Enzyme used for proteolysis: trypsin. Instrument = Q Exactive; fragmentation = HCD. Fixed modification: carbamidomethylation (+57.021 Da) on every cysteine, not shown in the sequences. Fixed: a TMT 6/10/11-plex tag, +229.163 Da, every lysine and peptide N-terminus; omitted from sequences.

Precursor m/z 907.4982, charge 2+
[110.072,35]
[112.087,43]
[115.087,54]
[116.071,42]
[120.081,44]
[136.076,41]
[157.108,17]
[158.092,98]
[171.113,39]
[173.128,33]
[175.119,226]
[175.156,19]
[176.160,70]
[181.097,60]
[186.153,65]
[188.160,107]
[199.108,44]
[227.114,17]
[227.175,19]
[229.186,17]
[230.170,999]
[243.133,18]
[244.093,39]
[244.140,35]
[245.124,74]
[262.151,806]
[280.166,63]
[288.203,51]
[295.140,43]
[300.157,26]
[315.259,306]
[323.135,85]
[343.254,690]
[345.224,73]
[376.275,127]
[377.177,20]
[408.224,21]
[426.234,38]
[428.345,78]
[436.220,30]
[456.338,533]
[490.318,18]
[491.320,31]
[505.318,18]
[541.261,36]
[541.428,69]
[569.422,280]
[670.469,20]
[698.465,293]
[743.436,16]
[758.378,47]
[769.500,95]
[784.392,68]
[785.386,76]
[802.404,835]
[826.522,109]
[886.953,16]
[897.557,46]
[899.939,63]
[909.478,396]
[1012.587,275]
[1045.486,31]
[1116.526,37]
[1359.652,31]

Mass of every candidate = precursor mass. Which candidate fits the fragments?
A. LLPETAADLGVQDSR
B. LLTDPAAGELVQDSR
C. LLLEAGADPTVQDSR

Answer C: LLLEAGADPTVQDSR. Series b and y, matched ions: 5 for A, 5 for B and 14 for C.

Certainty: very strong, 99%
Fragment ions: 112.087 [imm R-NH3] | 157.108 [y1-H2O] | 158.092 [y1-NH3] | 171.113 [internal PT-CO] | 175.119 [y1] | 181.097 [internal PT-H2O] | 199.108 [internal PT] | 227.175 [internal LL] | 230.170 [whole tag] | 243.133 [internal LE] | 244.093 [internal QD] | 244.140 [y2-H2O] | 245.124 [y2-NH3] | 262.151 [y2] | 315.259 [a1] | 343.254 [b1] | 377.177 [y3] | 426.234 [internal PTVQ] | 428.345 [a2] | 456.338 [b2] | 541.261 [internal PTVQD] | 541.428 [a3] | 569.422 [b3] | 670.469 [a4] | 698.465 [b4] | 769.500 [b5] | 784.392 [y7-H2O] | 802.404 [y7] | 826.522 [b6] | 897.557 [b7] | 1012.587 [b8] | 1045.486 [y10] | 1116.526 [y11]